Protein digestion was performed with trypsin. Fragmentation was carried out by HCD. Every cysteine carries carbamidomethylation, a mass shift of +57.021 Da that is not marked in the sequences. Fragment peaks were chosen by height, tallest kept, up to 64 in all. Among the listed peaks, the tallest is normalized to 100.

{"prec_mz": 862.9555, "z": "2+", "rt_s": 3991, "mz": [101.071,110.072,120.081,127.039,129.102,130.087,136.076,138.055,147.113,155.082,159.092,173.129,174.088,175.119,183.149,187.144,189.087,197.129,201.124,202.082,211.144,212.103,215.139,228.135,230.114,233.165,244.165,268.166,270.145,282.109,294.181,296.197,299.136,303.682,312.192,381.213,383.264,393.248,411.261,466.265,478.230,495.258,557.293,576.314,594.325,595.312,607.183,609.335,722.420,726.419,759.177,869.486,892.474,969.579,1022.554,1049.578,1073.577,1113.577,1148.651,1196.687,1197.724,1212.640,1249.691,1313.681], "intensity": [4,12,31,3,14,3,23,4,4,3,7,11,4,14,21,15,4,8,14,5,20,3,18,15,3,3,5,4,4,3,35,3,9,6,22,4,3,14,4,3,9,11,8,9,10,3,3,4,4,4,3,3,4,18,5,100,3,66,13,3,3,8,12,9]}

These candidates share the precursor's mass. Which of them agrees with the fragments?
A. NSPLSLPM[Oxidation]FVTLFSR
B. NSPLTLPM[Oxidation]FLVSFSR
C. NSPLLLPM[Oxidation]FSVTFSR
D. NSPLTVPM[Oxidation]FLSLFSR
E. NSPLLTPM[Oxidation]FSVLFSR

It's D: NSPLTVPM[Oxidation]FLSLFSR. Compare the matched b and y ions: 8 for A, 6 for B, 5 for C, 10 for D and 4 for E.

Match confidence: 99%
Fragment ions:
175.119 y1 +R
609.335 y5
722.420 y6 +L
869.486 y7 +F
1113.577 y9 +PM[Oxidation]
557.293 y9++
1212.640 y10 +V
1313.681 y11 +T
202.082 b2 +NS
299.136 b3 +P
1049.578 y9-CH4SO
1148.651 y10-CH4SO
1249.691 y11-CH4SO
282.109 b3-NH3
495.258 b5-H2O
594.325 b6-H2O
595.312 b6-NH3
174.088 a2
294.181 int. PLT-H2O
312.192 int. PLT
411.261 int. PLTV
120.081 immonium F